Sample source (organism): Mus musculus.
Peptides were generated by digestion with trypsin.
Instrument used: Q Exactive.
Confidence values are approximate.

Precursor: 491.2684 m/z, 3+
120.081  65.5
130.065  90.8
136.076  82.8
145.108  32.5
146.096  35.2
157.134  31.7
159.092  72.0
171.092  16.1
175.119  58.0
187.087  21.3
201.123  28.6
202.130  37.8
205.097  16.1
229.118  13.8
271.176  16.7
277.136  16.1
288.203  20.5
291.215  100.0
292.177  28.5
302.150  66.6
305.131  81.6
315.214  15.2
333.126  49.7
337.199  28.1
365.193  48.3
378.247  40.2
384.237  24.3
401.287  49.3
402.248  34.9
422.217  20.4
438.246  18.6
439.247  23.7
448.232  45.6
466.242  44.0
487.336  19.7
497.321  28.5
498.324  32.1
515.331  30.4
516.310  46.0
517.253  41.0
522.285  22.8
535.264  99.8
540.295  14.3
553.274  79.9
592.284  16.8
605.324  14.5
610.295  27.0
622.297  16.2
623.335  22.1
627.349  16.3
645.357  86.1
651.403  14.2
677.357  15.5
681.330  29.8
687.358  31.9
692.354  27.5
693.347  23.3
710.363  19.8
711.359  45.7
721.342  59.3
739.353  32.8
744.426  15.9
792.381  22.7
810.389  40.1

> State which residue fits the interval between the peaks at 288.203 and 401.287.
Observed difference: 113.084. Matching residue: leucine or isoleucine (L/I). Residue mass: 113.084.

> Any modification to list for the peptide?
Yes, the peptide is modified: an iTRAQ 4-plex tag on the N-terminus.

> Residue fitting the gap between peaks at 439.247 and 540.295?
A difference of 101.048 is observed; it matches threonine (T), residue mass 101.048.

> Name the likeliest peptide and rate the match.
[+144.1021]-FFTTSVEDLLR
Reliability: firm, 99%

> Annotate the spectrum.
175.12: y1 +R | 288.20: y2 +L | 401.29: y3 +L | 516.31: y4 +D | 645.36: y5 +E | 744.43: y6 +V | 292.18: b1 +[+144.1021]-F | 439.25: b2 +F | 540.30: b3 +T | 271.18: y2-NH3 | 627.35: y5-H2O | 522.29: b3-H2O | 623.34: b4-H2O | 710.36: b5-H2O | 120.08: imm F | 145.11: intact tag

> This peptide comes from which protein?
Nesprin-2 (Syne2, Q6ZWQ0), residues 5691 to 5701.

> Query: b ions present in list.
b1, b2 and b3.

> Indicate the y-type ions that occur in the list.
y1, y2, y3, y4, y5 and y6.

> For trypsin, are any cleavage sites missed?
No.